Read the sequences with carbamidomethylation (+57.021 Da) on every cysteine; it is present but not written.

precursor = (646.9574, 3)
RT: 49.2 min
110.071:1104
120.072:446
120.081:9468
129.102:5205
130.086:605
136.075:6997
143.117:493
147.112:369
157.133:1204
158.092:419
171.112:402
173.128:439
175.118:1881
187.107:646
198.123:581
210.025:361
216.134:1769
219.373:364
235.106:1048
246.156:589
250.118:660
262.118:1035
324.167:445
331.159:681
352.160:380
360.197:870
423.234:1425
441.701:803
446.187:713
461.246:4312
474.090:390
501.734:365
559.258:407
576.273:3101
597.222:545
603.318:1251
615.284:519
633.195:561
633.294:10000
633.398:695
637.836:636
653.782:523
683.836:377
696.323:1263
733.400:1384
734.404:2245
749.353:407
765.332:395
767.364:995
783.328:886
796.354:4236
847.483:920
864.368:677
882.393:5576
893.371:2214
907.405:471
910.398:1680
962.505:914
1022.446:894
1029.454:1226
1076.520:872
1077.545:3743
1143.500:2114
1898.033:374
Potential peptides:
1) VSVHGSEADFNYGDTNAR: confident, 99%
Modifications: none; Formula: C81H119N25O31; Calculated mass: 1937.8504 Da; Precursor error: -0.0 ppm; Bonds covered: 13 of 17; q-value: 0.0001; Order not shown by the fragments: V1-S2, V3-H4, G5-E7
What each peak is: 175.118 = y1, 246.156 = y2, 360.197 = y3, 461.246 = y4, 576.273 = y5, 633.294 = y6, 796.354 = y7, 910.398 = y8, 187.107 = b2, 423.234 = b4, 696.323 = b7, 767.364 = b8, 882.393 = b9, 441.701 = b9++, 1029.454 = b10, 1143.500 = b11, 653.782 = b12++, 158.092 = y1-NH3, 615.284 = y6-H2O, 893.371 = y8-NH3, 749.353 = b8-H2O, 262.118 = FN internal, 324.167 = SVH internal, 110.071 = imm. H, 120.081 = imm. F, 136.075 = imm. Y

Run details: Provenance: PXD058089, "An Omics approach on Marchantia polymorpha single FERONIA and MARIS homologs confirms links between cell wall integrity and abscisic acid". Organism(s): Marchantia polymorpha. Recorded for this sample: run type: fraction series; material: thallus with rhizoids; pooled conditions: Tak-1, Tak-2, Mpfer-1, Mpmri-1; extract: strong cation exchange fractionation; fraction: SCX fraction 7. Digestion of the proteins employed trypsin. The peptide ions were fragmented by HCD; the mass spectrometer was Q Exactive Plus.